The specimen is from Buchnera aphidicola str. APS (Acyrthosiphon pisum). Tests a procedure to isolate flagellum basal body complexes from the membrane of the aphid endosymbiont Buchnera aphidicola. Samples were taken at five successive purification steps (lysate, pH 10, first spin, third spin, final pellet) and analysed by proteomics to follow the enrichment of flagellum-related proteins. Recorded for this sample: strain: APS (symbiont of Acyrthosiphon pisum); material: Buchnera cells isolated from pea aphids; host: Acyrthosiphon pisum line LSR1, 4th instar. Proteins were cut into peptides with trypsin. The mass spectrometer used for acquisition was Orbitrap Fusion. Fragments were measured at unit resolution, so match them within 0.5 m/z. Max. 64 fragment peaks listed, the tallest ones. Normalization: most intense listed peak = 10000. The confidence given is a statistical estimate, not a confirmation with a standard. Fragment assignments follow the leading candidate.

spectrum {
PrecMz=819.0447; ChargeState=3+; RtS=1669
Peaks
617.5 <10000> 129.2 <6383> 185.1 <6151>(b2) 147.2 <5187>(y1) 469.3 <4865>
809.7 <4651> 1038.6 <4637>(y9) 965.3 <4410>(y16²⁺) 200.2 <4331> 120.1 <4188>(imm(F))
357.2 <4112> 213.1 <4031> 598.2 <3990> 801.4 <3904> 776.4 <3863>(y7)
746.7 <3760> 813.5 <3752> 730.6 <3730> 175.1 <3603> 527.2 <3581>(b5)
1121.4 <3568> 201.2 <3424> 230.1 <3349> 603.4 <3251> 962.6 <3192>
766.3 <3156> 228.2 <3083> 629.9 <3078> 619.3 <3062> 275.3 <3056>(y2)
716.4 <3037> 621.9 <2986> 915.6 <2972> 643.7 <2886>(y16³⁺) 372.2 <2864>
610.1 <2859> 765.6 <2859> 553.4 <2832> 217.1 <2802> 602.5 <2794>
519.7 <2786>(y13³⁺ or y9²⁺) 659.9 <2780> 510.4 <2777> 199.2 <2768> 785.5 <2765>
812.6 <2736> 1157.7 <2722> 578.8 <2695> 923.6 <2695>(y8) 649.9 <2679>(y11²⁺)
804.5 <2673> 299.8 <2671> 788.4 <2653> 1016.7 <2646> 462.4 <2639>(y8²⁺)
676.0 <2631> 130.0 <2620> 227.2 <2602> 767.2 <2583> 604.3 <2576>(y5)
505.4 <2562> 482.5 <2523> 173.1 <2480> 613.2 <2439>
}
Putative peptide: SPDNIKEDEEIM[Oxidation]DFGDESIKK
Estimated confidence: almost certain
Other candidates: none close
Mods: oxidation on M12
Chemical formula: C103H163N25O42S
Calculated mass: 2454.1108 Da
Precursor mass error: +0.6 ppm
Bonds covered: 9 of 20
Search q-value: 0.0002
Order taken from the database: S1-P2, D3-I5, K6-E10, I11-M12, G15-D16, E17-I19